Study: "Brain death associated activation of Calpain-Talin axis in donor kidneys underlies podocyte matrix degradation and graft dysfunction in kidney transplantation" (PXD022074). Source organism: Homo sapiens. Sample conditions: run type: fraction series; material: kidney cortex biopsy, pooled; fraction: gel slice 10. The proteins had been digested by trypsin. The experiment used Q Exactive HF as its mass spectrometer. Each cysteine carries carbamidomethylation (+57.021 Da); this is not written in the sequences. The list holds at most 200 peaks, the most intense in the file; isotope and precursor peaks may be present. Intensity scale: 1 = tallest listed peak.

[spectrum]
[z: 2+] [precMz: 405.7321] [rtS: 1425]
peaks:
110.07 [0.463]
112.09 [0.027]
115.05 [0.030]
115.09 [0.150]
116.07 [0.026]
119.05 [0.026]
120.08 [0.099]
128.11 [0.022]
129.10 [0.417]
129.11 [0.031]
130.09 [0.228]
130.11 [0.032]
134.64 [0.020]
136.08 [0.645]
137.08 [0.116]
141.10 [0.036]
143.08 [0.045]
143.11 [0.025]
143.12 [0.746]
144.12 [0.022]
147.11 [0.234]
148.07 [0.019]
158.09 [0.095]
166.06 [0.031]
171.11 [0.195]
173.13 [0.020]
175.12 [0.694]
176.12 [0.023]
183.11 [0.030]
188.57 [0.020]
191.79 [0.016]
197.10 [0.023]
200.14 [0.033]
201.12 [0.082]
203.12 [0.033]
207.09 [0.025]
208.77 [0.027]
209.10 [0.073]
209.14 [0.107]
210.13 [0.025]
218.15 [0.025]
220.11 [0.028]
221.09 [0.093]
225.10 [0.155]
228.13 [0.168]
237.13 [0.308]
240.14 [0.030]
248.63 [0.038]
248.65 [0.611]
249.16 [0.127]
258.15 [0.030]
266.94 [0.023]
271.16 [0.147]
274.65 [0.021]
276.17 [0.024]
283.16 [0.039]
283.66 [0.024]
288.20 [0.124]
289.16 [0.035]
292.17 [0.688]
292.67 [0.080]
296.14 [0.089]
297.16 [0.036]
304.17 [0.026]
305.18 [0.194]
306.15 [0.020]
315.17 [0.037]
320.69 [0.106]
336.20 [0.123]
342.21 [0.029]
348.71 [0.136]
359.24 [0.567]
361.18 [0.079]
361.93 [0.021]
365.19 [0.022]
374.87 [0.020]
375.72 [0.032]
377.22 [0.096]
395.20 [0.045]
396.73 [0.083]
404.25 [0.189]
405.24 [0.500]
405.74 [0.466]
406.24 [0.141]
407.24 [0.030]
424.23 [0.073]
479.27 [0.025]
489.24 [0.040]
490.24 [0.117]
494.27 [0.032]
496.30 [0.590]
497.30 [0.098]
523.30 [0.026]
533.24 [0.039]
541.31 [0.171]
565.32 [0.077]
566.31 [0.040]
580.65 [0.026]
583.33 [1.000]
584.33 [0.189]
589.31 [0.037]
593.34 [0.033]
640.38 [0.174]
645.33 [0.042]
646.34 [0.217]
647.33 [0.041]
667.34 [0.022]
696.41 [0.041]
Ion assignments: 175.12 (y1); 288.20 (y2); 359.24 (y3); 496.30 (y4); 248.65 (y4^2); 583.33 (y5); 292.17 (y5^2); 696.41 (y6); 348.71 (y6^2); 377.22 (y7^2); 115.05 (b2); 228.13 (b3); 315.17 (b4); 158.09 (y1-17); 342.21 (y3-17); 479.27 (y4-17); 565.32 (y5-18); 566.31 (y5-17); 283.16 (y5-18^2); 210.13 (b3-18); 200.14 (a3); 396.73 (precursor-18^2); 143.12 (int(GL-28)); 171.11 (int(GL)); 173.13 (int(LS-28)); 183.11 (int(LS-18)); 197.10 (int(SH-28)); 201.12 (int(LS)); 207.09 (int(SH-18)); 209.10 (int(HA)); 225.10 (int(SH)); 240.14 (int(GLS-18)); 258.15 (int(GLS)); 296.14 (int(SHA)); 395.20 (int(GLSH)); 110.07 (immonium H); 112.09 (immonium R-17); 129.11 (immonium R); 144.12 (int(GL-28) M+1); 176.12 (y1 M+1); 249.16 (y4^2 M+1); 283.66 (y5-18^2 M+1); 292.67 (y5^2 M+1); 497.30 (y4 M+1); 584.33 (y5 M+1)
Peptide: GGLSHALR (near certain, 99%)
Formula: C34H59N13O10; Calculated mass: 809.4508 Da; Precursor error: -1.4 ppm; Intensity explained: 56%; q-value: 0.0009; Organism: Homo sapiens; Residues whose order the peaks leave open: none